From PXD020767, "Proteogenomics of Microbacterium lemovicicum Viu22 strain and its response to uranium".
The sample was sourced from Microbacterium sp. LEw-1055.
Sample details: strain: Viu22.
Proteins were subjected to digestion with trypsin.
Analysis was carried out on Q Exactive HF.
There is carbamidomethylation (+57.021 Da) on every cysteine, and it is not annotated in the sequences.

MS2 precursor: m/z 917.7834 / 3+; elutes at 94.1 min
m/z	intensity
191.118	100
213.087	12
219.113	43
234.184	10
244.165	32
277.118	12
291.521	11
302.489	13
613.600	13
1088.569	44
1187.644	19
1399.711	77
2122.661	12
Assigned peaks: 244.165 is y2 +PK; 1088.569 is y9; 1187.644 is y10 +V; 1399.711 is y12 +PD; 219.113 is b2 +AF; 191.118 is a2; 213.087 is int. PD; 277.118 is int. FE
Ranked matches: {"AFESGAGGTAASMTLPDVPEFDRLSPK": "60%"}